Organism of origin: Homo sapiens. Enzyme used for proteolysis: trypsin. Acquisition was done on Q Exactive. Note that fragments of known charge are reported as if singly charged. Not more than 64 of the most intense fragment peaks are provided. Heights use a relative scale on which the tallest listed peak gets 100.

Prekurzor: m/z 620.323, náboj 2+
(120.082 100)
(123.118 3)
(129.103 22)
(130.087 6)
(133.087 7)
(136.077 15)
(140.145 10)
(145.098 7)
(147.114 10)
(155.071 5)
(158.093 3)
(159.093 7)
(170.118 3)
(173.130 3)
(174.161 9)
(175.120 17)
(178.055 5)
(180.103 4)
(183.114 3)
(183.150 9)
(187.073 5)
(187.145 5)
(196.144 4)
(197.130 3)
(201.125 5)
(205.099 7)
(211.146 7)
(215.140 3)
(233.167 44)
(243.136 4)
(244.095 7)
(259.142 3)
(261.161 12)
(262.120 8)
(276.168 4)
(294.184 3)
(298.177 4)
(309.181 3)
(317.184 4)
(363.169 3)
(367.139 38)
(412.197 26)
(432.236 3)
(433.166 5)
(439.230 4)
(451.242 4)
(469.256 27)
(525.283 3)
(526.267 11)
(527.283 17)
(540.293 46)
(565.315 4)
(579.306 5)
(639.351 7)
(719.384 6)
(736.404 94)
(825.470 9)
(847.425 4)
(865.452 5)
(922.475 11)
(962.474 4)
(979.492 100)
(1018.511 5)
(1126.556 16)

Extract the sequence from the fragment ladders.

Since the precursor at m/z 620.323 has charge 2+, its neutral mass is 1238.631 Da.

y series, reading in from the C-terminus, initial value water plus a proton (19.018):
y1 175.120: +156.102 = R
y2 276.168: +101.048 = T
y3 439.230: +163.062 = Y
y4 526.267: +87.037 = S
y5 639.351: +113.084 = L/I
y6 736.404: +97.053 = P
y7 865.452: +129.048 = E
y8 922.475: +57.023 = G
y9 979.492: +57.017 = G
y10 1126.556: +147.064 = F
MH+ minus the last y ion: 113.08 = L/I

Matched peptide: LFGGEPLSYTR. Calculated mass: 1238.630 Da. The steps do not tell L from I, so the letters chosen there are not shown by the ladders.

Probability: 0.99
Marked peaks:
ion	m/z
Imm-F	120.082
Imm-Y	136.077
y1-NH3	158.093
LS-CO internal	173.130
y1	175.120
LS-H2O internal	183.114
PL-CO internal	183.150
GE internal	187.073
LS internal	201.125
FG internal	205.099
PL internal	211.146
a2	233.167
GGE internal	244.095
y2-NH3	259.142
b2	261.161
FGG internal	262.120
y2	276.168
PLS internal	298.177
y3	439.230
y4	526.267
y5	639.351
y6-NH3	719.384
y6	736.404
y7	865.452
y8	922.475
y9-NH3	962.474
y9	979.492
y10	1126.556